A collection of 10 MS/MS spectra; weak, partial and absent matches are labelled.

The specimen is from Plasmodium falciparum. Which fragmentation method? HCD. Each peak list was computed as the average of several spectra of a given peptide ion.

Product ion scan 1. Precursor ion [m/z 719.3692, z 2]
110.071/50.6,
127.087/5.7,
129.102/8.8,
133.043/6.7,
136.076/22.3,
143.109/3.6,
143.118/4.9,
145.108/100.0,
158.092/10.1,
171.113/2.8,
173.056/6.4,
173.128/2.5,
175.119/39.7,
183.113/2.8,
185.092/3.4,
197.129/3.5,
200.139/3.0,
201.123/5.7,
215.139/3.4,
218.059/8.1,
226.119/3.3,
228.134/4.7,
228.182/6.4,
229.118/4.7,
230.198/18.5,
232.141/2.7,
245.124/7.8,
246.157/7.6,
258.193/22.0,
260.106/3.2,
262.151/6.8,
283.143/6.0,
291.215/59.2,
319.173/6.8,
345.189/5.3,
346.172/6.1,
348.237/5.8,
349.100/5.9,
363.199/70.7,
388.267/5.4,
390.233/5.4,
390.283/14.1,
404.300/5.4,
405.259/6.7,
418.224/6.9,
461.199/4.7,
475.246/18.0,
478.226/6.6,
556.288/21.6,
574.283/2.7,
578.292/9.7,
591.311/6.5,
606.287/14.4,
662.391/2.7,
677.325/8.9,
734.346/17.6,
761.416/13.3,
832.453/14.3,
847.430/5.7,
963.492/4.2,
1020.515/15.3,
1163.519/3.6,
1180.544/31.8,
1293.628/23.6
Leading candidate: (+144.10)-IC(+57.02)GMAGILDTSR, 0.99
Bond coverage: 11 of 11
Ions assigned: immonium C(cam) 133.04 | internal GI-CO 143.12 | whole tag 145.11 | y1-NH3 158.09 | internal GI 171.11 | y1 175.12 | internal LD-CO 201.12 | internal C(+57.02)G 218.06 | internal LD 229.12 | a1 230.20 | y2-NH3 245.12 | b1 258.19 | internal GMA 260.11 | y2 262.15 | y3-H2O 345.19 | y3-NH3 346.17 | internal C(+57.02)GM 349.10 | y3 363.20 | a2 390.23 | b2 418.22 | y4-NH3 461.20 | b3 475.25 | y4 478.23 | y5-NH3 574.28 | a4 578.29 | y5 591.31 | b4 606.29 | b5 677.33 | b6 734.35 | y7 761.42 | y8 832.45 | b7 847.43 | y9 963.49 | y10 1020.52 | y11-NH3 1163.52 | y11 1180.54

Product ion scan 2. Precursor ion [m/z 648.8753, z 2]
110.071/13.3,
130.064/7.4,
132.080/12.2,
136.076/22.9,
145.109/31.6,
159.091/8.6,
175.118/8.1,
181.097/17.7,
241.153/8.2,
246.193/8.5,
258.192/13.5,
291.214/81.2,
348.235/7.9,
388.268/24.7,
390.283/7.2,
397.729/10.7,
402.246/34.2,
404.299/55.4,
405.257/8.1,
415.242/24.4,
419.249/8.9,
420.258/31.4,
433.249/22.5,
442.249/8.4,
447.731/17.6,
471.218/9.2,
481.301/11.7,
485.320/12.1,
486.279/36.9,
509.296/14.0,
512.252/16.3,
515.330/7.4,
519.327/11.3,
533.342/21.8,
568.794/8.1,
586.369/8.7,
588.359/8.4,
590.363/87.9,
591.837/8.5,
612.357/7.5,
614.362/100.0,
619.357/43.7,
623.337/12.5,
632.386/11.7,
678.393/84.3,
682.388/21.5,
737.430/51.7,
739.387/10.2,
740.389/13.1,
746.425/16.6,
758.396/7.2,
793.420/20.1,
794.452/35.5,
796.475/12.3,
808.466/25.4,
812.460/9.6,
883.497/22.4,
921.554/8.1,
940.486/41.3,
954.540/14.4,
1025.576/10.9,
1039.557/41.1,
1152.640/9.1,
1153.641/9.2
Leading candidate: (+144.10)-IVFDYLNIR, 0.99
Bond coverage: 7 of 8
Ions assigned: immonium Y 136.08 | whole tag 145.11 | y1 175.12 | b1 258.19 | y3 402.25 | y4 515.33 | b4 619.36 | y5 678.39 | y6 793.42 | y7 940.49 | y8 1039.56

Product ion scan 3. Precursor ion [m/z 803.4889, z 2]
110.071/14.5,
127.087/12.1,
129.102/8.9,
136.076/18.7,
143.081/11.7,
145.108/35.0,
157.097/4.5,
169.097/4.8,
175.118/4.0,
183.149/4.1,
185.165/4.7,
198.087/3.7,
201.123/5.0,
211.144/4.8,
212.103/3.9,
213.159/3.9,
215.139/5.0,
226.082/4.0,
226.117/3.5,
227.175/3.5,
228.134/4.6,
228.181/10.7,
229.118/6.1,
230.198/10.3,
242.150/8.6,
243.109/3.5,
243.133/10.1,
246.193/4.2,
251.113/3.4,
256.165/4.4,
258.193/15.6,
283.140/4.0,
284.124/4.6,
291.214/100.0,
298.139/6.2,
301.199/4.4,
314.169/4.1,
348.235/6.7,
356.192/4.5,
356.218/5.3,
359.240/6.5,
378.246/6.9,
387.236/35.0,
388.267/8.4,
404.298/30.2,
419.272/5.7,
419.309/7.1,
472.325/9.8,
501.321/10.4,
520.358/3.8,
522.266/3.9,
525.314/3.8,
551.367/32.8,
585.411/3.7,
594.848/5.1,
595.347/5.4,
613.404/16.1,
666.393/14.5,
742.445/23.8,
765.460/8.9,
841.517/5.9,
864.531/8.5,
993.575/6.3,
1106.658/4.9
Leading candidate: (+144.10)-LELLEVVDFIK(+144.10), 0.99
Bond coverage: 10 of 10
Ions assigned: whole tag 145.11 | internal EV-CO 201.12 | internal EL-CO 215.14 | internal LL 227.18 | internal EV 229.12 | a1 230.20 | internal EL 243.13 | b1 258.19 | y1 291.21 | internal VVD 314.17 | internal ELL 356.22 | a2 359.24 | b2 387.24 | y2 404.30 | a3 472.33 | y3 551.37 | a4 585.41 | b4 613.40 | y4 666.39 | b5 742.45 | y5 765.46 | b6 841.52 | y6 864.53 | y7 993.58 | y8 1106.66

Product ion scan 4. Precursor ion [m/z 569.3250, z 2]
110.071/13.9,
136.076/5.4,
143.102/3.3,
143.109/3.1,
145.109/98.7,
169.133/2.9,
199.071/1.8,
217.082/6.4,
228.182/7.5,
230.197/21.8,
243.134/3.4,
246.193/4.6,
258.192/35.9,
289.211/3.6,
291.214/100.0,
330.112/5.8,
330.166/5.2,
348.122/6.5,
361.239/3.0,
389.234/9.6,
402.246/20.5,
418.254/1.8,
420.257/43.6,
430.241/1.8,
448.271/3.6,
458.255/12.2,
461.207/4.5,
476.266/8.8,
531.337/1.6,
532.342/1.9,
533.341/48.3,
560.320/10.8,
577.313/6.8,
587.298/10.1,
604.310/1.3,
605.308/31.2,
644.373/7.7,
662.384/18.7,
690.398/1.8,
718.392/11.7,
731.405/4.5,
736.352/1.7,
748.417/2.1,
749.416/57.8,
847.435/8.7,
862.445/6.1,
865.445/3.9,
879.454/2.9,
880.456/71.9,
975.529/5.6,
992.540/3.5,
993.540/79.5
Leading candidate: (+144.10)-LMSELEK(+144.10), 0.99
Bond coverage: 6 of 6
Ions assigned: whole tag 145.11 | internal SE-H2O 199.07 | internal SE 217.08 | a1 230.20 | internal EL 243.13 | b1 258.19 | y1 291.21 | internal MSE-H2O 330.11 | internal SEL 330.17 | internal MSE 348.12 | a2 361.24 | b2 389.23 | y2-H2O 402.25 | y2 420.26 | a3 448.27 | b3-H2O 458.26 | internal MSEL 461.21 | b3 476.27 | y3 533.34 | precursor-H2O 2+ 560.32 | a4 577.31 | b4-H2O 587.30 | b4 605.31 | y4-H2O 644.37 | y4 662.38 | a5 690.40 | b5 718.39 | y5-H2O 731.41 | y5 749.42 | b6 847.44 | y6-H2O 862.45 | y6 880.46

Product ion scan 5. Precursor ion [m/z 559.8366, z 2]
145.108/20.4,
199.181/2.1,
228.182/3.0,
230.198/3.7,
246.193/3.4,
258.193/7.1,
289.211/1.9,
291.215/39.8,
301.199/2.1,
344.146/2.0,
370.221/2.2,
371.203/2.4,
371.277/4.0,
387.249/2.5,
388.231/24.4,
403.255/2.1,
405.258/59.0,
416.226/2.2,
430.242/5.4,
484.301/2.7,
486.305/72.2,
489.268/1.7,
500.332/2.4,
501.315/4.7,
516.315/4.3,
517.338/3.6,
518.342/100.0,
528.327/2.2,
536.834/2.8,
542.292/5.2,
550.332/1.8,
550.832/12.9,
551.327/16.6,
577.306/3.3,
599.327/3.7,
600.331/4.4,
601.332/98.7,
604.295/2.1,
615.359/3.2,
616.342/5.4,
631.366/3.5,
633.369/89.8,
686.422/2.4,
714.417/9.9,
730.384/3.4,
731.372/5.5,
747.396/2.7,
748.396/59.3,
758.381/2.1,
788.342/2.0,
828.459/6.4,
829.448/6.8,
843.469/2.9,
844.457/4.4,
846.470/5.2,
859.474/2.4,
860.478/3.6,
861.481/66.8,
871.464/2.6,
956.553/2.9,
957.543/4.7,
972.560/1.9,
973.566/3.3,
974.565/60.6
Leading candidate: (+144.10)-LIDDINK(+144.10), 0.99
Bond coverage: 6 of 6
Ions assigned: whole tag 145.11 | a1 230.20 | b1 258.19 | y1 291.22 | internal IDD 344.15 | b2 371.28 | y2-H2O 387.25 | y2-NH3 388.23 | y2 405.26 | b3 486.31 | y3-H2O 500.33 | y3-NH3 501.32 | y3 518.34 | precursor-H2O 2+ 550.83 | precursor-NH3 2+ 551.33 | b4 601.33 | y4-H2O 615.36 | y4-NH3 616.34 | y4 633.37 | a5 686.42 | b5 714.42 | y5-H2O 730.38 | y5-NH3 731.37 | y5 748.40 | b6 828.46 | b6 13C 829.45 | y6-H2O 843.47 | y6-NH3 844.46 | y6 861.48

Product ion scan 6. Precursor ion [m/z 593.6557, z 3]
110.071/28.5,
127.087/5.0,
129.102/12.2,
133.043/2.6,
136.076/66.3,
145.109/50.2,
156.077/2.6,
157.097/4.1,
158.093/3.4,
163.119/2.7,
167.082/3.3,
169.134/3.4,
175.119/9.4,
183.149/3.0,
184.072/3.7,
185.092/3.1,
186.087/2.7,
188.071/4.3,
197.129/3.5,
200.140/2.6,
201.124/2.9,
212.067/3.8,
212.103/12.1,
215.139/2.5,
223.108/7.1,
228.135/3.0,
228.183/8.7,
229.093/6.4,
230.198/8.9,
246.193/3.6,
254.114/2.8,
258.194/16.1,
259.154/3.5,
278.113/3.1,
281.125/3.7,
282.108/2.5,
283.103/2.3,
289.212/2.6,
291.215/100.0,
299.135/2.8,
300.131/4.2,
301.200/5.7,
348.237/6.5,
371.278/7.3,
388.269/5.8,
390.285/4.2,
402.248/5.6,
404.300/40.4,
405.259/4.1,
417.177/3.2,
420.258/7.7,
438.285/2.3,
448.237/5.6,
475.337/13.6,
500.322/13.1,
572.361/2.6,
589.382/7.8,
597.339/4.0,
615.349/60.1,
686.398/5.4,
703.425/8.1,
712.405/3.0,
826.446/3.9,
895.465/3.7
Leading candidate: (+144.10)-ILEDPNSYNNALK(+144.10), 0.99
Bond coverage: 11 of 12
Ions assigned: immonium Y 136.08 | whole tag 145.11 | internal NA-CO 158.09 | internal NA 186.09 | internal PN 212.10 | internal NN 229.09 | a1 230.20 | b1 258.19 | internal YN 278.11 | internal PNS-H2O 281.13 | y1 291.22 | internal PNS 299.14 | internal NNA 300.13 | b2 371.28 | y2 404.30 | y3 475.34 | b3 500.32 | y4 589.38 | b4-H2O 597.34 | b4 615.35 | y5-NH3 686.40 | y5 703.43 | b5 712.41 | b6 826.45 | b7-H2O 895.47

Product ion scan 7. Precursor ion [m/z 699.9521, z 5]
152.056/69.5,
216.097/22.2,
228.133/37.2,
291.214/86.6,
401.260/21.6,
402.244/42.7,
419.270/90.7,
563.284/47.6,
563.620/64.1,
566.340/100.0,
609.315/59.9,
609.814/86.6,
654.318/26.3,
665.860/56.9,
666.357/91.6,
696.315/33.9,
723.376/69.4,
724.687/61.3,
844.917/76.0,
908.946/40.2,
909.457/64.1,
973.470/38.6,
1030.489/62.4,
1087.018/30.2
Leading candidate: (+144.10)-LK(+144.10)SEDQNNINNEQENILNTSNNDFQK(+144.10), 0.60
Ions assigned: y1 291.21 | y2-H2O 401.26 | y2-NH3 402.24 | y2 419.27 | y3 566.34 | b8 2+ 609.32 | b8 2+ 13C 609.81 | y10-NH3 2+ 654.32 | b9 2+ 665.86 | b9 2+ 13C 666.36 | y6 909.46

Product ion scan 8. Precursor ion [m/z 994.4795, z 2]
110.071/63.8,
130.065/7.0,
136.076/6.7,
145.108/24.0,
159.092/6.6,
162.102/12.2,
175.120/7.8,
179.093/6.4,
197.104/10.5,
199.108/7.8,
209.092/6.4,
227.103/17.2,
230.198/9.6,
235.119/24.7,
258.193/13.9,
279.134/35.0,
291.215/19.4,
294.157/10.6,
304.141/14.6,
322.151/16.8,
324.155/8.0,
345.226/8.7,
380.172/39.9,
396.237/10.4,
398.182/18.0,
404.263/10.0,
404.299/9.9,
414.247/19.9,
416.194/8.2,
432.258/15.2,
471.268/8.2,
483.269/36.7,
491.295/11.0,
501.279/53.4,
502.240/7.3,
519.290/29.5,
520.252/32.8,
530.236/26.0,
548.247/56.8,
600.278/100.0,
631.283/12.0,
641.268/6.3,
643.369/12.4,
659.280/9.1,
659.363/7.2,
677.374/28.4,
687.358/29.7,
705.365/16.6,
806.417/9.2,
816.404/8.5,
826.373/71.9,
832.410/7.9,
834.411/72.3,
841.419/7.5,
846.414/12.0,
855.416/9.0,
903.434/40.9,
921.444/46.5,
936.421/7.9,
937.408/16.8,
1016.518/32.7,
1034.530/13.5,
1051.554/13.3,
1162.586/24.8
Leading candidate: (+144.10)-LSSSWESLQPEPSHPY, 0.99
Bond coverage: 12 of 15
Ions assigned: immonium H 110.07 | immonium Y 136.08 | whole tag 145.11 | immonium W 159.09 | internal PE-CO 199.11 | internal PE-H2O 209.09 | internal PE 227.10 | a1 230.20 | internal HP 235.12 | b1 258.19 | y2 279.13 | internal PSH-H2O 304.14 | internal PSH 322.15 | internal PEP 324.16 | b2 345.23 | y3-H2O 398.18 | a3 404.26 | b3-H2O 414.25 | y3 416.19 | b3 432.26 | a4 491.30 | b4-H2O 501.28 | b4 519.29 | internal PEPSH 548.25 | y5 600.28 | a5 677.37 | b5-H2O 687.36 | b5 705.37 | a6 806.42 | b6-H2O 816.40 | y7 826.37 | b6 834.41 | b14-H2O 2+ 846.41 | b14 2+ 855.42 | b7-H2O 903.43 | b7 921.44 | y8-H2O 936.42 | y8-NH3 937.41 | b8-H2O 1016.52 | b8 1034.53 | b9 1162.59

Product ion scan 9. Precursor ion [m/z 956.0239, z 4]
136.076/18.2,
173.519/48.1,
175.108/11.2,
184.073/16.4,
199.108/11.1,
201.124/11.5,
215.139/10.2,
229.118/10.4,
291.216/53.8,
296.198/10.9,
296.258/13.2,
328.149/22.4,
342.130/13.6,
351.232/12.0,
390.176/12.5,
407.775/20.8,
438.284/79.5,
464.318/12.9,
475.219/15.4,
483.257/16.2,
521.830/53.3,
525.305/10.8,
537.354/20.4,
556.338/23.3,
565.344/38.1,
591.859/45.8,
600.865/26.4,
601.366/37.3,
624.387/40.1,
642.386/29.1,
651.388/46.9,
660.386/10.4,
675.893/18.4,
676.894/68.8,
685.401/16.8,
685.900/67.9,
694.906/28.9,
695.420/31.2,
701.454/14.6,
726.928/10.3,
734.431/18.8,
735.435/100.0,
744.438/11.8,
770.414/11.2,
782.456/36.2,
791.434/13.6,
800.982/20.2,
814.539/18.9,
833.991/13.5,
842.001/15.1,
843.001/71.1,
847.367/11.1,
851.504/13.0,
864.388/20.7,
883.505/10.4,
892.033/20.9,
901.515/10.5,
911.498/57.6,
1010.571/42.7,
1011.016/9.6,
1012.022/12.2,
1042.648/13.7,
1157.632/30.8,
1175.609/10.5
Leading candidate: (+144.10)-K(+144.10)ANVILDSATSVITVPTEFFNQFVESASVFK(+144.10), 0.99
Bond coverage: 21 of 30 | Organism: Plasmodium falciparum
Ions assigned: internal PT 199.11 | internal TV 201.12 | internal IT 215.14 | internal LD 229.12 | y1 291.22 | internal PTE 328.15 | b4 2+ 351.23 | internal FNQ 390.18 | b5 2+ 407.78 | y2 438.28 | b6 2+ 464.32 | internal PTEF 475.22 | b7 2+ 521.83 | y3 537.35 | b8-H2O 2+ 556.34 | b8 2+ 565.34 | b9-H2O 2+ 591.86 | b9 2+ 600.87 | b9 2+ 13C 601.37 | y4 624.39 | b10-H2O 2+ 642.39 | b10 2+ 651.39 | b11-H2O 2+ 685.90 | b11 2+ 694.91 | y5 695.42 | b4 701.45 | b12-H2O 2+ 735.44 | b12 2+ 744.44 | y6 782.46 | b13 2+ 800.98 | b5 814.54 | b14-NH3 2+ 843.00 | b14 2+ 851.50 | b15-H2O 2+ 892.03 | y7 911.50 | y8 1010.57 | y16 2+ 1011.02 | b7 1042.65 | y9 1157.63

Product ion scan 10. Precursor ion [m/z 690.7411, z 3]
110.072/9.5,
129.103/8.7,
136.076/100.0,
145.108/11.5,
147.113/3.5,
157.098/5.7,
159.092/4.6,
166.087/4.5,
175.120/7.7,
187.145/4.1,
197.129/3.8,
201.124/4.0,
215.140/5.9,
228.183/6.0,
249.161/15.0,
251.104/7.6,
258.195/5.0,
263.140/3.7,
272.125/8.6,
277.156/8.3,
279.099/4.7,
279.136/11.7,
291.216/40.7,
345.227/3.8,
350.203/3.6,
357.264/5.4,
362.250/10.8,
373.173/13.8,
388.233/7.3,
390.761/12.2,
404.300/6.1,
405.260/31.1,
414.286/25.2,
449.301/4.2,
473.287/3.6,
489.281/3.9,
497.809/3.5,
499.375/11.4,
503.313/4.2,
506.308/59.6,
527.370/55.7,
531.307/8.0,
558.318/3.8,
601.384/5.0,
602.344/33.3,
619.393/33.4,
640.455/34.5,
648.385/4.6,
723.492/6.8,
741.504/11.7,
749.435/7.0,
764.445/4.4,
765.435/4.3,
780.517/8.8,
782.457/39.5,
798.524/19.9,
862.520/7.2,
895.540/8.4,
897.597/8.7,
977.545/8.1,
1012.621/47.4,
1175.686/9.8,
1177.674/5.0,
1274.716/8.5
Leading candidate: (+144.10)-LVGIITGVDYLYLTNK(+144.10), 0.99
Bond coverage: 15 of 15
Ions assigned: internal VG-CO 129.10 | immonium Y 136.08 | whole tag 145.11 | internal VG 157.10 | internal IT-CO 187.15 | internal IT-H2O 197.13 | internal IT 215.14 | internal YL-CO 249.16 | internal DY-CO 251.10 | b1 258.20 | internal GVD 272.13 | internal YL 277.16 | internal DY 279.10 | y1 291.22 | b2 357.26 | internal TGVD 373.17 | y2-NH3 388.23 | y2 405.26 | b3 414.29 | y3-NH3 489.28 | a4 499.38 | y3 506.31 | b4 527.37 | y4-H2O 601.38 | y4 619.39 | b5 640.46 | b6-H2O 723.49 | b6 741.50 | y5-H2O 764.45 | y5-NH3 765.44 | b7-H2O 780.52 | y5 782.46 | b7 798.52 | y6 895.54 | b8 897.60 | b9 1012.62 | b10 1175.69